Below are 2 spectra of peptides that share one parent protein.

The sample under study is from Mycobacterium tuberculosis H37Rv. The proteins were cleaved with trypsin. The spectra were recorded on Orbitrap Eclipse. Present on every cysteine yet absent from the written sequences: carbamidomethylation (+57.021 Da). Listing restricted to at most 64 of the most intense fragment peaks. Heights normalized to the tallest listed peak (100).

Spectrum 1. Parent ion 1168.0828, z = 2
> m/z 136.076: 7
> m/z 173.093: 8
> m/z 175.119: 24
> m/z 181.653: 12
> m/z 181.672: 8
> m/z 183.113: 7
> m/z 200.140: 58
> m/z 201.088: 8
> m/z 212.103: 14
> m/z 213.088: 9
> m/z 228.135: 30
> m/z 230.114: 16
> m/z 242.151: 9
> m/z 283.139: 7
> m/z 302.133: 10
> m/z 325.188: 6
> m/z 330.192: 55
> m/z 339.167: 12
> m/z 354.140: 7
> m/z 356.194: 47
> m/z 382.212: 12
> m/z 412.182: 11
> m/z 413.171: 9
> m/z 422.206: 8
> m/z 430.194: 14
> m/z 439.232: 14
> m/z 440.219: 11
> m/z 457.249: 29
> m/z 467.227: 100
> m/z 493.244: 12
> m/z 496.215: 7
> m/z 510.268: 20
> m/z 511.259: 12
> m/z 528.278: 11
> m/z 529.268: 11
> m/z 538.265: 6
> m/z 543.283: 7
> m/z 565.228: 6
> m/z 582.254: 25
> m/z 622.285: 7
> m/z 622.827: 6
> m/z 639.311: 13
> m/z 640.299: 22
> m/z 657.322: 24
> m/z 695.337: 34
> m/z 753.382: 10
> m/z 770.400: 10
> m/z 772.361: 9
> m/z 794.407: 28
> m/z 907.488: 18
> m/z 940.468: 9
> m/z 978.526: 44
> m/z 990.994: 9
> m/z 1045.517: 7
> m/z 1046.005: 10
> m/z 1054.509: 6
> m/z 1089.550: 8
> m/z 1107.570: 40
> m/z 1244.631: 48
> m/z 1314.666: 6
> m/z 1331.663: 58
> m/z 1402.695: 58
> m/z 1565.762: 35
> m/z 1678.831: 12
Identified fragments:
  175.119 y1
  467.227 y3
  582.254 y4
  695.337 y5
  794.407 y6
  907.488 y7
  978.526 y8
  1107.570 y9
  1244.631 y10
  1331.663 y11
  1402.695 y12
  1565.762 y13
  1678.831 y14
  1054.509 y18++
  228.135 b2
  356.194 b3
  528.278 b5
  657.322 b6
  770.400 b7
  565.228 y4-NH3
  1089.550 y9-H2O
  1045.517 y18-H2O++
  1046.005 y18-NH3++
  339.167 b3-NH3
  439.232 b4-H2O
  440.219 b4-NH3
  510.268 b5-H2O
  639.311 b6-H2O
  640.299 b6-NH3
  753.382 b7-NH3
  200.140 a2
  173.093 internal TA
  201.088 internal AE
  212.103 internal QT-H2O
  230.114 internal QT
  242.151 internal LQ
  302.133 internal TAE
  354.140 internal SHE
  430.194 internal QTAE
  136.076 immonium Y
Peptide call: NLQTAEIYASHEALVLDYER
Assignment confidence: almost certain, 99%

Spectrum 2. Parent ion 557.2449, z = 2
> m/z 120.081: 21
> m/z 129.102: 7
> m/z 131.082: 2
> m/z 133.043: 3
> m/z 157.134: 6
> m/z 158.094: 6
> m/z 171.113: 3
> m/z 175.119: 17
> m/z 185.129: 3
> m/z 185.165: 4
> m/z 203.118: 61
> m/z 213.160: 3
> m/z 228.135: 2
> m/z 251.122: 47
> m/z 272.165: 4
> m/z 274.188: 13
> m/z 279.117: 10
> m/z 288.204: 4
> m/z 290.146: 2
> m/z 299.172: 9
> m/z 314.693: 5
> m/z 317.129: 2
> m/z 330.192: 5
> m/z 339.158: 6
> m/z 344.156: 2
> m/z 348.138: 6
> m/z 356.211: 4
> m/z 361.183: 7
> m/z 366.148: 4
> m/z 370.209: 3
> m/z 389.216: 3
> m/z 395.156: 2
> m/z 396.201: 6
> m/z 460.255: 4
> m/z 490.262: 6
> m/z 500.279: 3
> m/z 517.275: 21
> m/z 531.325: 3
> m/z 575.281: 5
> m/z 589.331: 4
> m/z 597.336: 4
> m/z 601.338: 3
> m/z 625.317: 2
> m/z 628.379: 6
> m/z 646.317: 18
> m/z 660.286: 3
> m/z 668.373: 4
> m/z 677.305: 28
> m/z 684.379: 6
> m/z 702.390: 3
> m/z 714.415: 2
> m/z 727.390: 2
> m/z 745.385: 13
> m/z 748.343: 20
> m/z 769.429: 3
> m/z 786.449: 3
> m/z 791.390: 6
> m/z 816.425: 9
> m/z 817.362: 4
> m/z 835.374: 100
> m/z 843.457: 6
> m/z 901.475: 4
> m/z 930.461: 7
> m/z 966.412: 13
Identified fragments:
  175.119 y1
  290.146 y2
  361.183 y3
  460.255 y4
  517.275 y5
  677.305 y6
  339.158 y6++
  748.343 y7
  835.374 y8
  966.412 y9
  279.117 b2
  366.148 b3
  158.094 y1-NH3
  344.156 y3-NH3
  817.362 y8-H2O
  348.138 b3-H2O
  251.122 a2
  171.113 internal VA
  228.135 internal GVA
  317.129 internal CGV
  120.081 immonium F
  133.043 immonium C(cam)
Peptide call: FMSACGVADR
Assignment confidence: almost certain, 99%
Apparently also in the isolation window: ALNAVAADDVR (2+), giving b2 185.129, y2 274.188, b3 299.172, b4 370.209, y3 389.216, y5 575.281, y6 646.317, y7 745.385, y8 816.425, y9 930.461

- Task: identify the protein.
  Phospho-2-dehydro-3-deoxyheptonate aldolase AroG (aroG, O53512).

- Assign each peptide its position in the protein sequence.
  FMSACGVADR (227-236), NLQTAEIYASHEALVLDYER (237-256).

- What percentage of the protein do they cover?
  They account for 30 of the protein's 462 residues (6%).